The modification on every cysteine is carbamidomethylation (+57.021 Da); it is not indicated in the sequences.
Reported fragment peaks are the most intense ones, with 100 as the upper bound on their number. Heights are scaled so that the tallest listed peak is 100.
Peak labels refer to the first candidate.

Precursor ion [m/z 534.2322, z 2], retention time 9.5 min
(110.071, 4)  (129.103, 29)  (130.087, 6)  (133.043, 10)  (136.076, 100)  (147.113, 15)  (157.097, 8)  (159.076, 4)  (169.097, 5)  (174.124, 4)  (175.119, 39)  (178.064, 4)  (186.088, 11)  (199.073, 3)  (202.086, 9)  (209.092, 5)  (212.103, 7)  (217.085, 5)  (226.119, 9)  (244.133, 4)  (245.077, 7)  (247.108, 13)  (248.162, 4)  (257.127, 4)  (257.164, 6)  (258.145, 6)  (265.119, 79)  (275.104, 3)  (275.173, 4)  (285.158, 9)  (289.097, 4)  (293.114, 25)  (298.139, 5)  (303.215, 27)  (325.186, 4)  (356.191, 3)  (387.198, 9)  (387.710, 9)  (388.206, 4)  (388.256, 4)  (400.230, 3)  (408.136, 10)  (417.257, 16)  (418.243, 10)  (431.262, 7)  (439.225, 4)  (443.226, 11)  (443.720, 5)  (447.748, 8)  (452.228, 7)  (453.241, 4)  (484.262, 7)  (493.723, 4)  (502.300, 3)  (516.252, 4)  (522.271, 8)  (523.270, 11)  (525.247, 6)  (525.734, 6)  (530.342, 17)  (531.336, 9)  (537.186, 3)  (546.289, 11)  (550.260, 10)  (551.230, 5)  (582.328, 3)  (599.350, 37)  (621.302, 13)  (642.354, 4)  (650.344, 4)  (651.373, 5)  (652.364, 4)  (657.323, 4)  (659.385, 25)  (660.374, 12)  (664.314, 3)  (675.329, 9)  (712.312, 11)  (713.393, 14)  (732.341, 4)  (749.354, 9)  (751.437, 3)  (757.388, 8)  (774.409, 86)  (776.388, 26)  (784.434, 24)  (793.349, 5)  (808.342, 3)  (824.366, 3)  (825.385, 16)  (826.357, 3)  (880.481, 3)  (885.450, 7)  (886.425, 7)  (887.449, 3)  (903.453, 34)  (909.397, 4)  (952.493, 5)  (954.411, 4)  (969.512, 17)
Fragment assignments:
| m/z | ion |
|---|---|
| 175.12 | y1 +R |
| 387.20 | y3 +PD |
| 550.26 | y4 +Y |
| 621.30 | y5 +A |
| 749.35 | y6 +Q |
| 909.40 | y7 +C |
| 159.08 | b2 +SA |
| 133.04 | Imm-C(cam) |
| 136.08 | Imm-Y |
Shortlist:
- SACQAYPDR, 0.99
Modified residues: only the fixed ones; Theoretical neutral mass: 1066.4502 Da; Precursor error: -0.3 ppm; Intensity explained: 18%; Species: Bos taurus; Measured neutral mass: 1066.450 Da; Residues whose order the peaks leave open: S1-A2, P7-D8
Probably mixed in: VGQANPNLQK (2+), giving y1 147.11, b2 157.10, b4 356.19, y3 388.26, y4 502.30, y5 599.35, y6 713.39, y7 784.43, y9 969.51

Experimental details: The specimen is from Bos taurus. Sample details: strain: Holstein; material: rumen epithelium. The digesting enzyme was trypsin. MS2 spectra: HCD, acquired on Q Exactive HF.